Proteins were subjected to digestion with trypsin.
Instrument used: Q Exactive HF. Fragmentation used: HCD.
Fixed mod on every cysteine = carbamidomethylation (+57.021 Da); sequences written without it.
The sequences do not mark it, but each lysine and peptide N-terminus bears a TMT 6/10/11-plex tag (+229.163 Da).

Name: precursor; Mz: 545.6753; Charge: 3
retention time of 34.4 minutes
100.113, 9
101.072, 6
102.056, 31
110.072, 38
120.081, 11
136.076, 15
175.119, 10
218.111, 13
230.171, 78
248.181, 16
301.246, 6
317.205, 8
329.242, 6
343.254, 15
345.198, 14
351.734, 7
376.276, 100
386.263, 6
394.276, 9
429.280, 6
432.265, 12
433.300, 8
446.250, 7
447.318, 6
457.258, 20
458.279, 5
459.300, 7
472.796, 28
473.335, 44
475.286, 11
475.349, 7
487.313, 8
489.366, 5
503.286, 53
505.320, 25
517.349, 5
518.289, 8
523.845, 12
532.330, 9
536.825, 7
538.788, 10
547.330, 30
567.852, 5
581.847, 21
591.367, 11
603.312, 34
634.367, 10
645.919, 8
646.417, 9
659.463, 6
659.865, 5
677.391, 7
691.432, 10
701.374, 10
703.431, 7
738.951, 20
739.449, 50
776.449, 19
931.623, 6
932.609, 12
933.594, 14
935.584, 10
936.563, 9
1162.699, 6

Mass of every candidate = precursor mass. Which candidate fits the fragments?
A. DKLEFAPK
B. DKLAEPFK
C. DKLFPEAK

A. How many b and y ions does each candidate match? 9 for A, 4 for B and 5 for C.

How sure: 0.99
Peak assignments: imm. E at 102.06, imm. F at 120.08, intact tag at 230.17, a1 at 317.21, b1 at 345.20, b2(2+) at 351.73, y1 at 376.28, y6-H2O(2+) at 458.28, b4(2+) at 472.80, y2 at 473.34, b6(2+) at 581.85, y7(2+) at 645.92, y7(2+) isotope at 646.42, y4 at 691.43, b6 at 1162.70